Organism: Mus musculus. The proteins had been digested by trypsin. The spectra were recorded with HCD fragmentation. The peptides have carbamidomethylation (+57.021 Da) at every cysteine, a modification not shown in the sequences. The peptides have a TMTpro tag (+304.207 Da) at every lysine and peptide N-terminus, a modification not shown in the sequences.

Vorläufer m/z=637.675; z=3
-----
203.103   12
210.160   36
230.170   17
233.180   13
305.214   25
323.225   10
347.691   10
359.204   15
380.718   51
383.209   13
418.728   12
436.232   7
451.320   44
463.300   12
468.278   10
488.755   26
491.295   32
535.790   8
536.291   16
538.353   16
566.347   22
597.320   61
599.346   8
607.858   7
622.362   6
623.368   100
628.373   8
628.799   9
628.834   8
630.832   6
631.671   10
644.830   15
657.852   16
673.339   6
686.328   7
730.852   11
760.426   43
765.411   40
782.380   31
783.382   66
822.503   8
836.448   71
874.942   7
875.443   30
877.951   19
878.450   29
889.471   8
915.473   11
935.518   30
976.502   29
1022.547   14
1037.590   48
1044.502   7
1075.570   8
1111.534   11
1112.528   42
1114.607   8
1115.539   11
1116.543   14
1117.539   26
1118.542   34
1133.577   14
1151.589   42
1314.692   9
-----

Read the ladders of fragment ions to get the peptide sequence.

The precursor at m/z 637.675, charge 3+, has a neutral mass of 1910.003 Da.

y series, read from the C-terminus, starting from water plus a proton (19.018):
y1 451.320: +432.302 = K(+304.21)
y2 566.347: +115.027 = D
y3 623.368: +57.021 = G
y4 760.426: +137.058 = H
y5 889.471: +129.045 = E
y6 976.502: +87.031 = S
y7 1075.570: +99.068 = V
y ion 1314.692: +239.122 = a gap, not read here
Last y ion to MH+: 596.32 = a gap consistent with E + Y, after taking off the terminal +304.21

With a proton (1.007) as the starting point, the b ladder from the N-terminus reads:
b1 468.278: +467.271 = Y with the terminal +304.21
b2 597.320: +129.042 = E
b4 765.411: +168.091 = a gap consistent with A + P
b5 836.448: +71.037 = A
b6 935.518: +99.070 = V
b7 1022.547: +87.029 = S
b8 1151.589: +129.042 = E

Reading, N- to C-terminus: YE{168.091}AVSEHGDK (unresolved stretches are given as masses).

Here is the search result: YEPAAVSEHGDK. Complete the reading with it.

168.091: PA, 168.090 by calculation
Peptide mass: 1910.003 Da (calculated).

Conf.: firm
Marked peaks: 451.320: y1; 566.347: y2; 623.368: y3; 760.426: y4; 380.718: y4^2; 889.471: y5; 976.502: y6; 488.755: y6^2; 1075.570: y7; 1314.692: y10; 657.852: y10^2; 468.278: b1; 597.320: b2; 765.411: b4; 836.448: b5; 935.518: b6; 1022.547: b7; 1151.589: b8; 644.830: b9^2; 673.339: b10^2; 730.852: b11^2; 436.232: y5-H2O^2; 1133.577: b8-H2O; 631.671: prec-H2O^3; 305.214: cleaved tag